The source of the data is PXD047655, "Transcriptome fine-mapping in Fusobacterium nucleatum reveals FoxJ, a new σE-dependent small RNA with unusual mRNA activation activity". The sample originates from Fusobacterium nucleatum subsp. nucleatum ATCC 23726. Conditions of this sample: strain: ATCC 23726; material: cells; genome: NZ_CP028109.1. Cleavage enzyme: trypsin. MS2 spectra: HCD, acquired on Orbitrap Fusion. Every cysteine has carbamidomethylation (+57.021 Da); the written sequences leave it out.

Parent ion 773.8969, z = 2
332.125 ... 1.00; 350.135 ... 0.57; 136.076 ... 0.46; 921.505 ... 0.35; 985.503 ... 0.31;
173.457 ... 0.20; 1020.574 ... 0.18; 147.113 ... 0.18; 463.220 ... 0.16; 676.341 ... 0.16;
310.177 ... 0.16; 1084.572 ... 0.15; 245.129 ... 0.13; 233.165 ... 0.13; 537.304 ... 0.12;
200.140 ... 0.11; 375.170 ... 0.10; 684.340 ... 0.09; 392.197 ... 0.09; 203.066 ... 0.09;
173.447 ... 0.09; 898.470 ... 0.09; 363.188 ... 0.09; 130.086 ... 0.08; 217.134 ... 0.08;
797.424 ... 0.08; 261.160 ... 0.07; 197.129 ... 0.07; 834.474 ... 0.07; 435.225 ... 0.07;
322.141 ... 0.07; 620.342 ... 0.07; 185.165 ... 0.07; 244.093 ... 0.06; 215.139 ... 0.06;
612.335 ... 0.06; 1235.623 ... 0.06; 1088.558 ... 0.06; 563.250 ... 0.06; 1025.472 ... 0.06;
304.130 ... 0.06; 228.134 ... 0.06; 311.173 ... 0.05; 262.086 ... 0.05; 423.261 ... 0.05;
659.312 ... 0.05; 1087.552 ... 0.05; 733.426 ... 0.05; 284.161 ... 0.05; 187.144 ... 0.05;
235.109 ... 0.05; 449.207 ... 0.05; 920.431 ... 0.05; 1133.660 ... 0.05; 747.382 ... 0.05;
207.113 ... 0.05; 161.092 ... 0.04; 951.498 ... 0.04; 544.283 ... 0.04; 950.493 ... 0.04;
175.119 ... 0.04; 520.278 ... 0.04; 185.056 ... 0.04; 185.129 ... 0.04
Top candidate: DSFLVSTLM(ox)NIYK (99%)
Mass error: +2.8 ppm; Share of listed intensity explained: 75%; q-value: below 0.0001; From protein: Putative dipeptidase (pepD2, D5RFX7); Location: 373-385; Precursor neutral mass: 1545.779 Da; Stretches of unproven order: D1-S2
Matched peaks: y1-17 at 130.086, imm(Y) at 136.076, y1 at 147.113, b2-18 at 185.056, int TL-28 at 187.144, int TL-18 at 197.129, int NI-28 at 200.140, b2 at 203.066, int SF-28 at 207.113, int TL at 215.139, int NI at 228.134, int FL-28 at 233.165, int SF at 235.109, int FL at 261.160, int M(ox)N at 262.086, y2 at 310.177, a3 at 322.141, b3-18 at 332.125, b3 at 350.135, int LM(ox)N at 375.170, y3 at 423.261, a4 at 435.225, int STLM(ox) at 449.207, b4 at 463.220, y4-17 at 520.278, y4 at 537.304, b5-18 at 544.283, y5-64 at 620.342, y5 at 684.340, y6-64 at 733.426, y6 at 797.424, y7-64 at 834.474, y7 at 898.470, y8-64 at 921.505, y8 at 985.503, y9-64 at 1020.574, y9 at 1084.572, y10-64 at 1133.660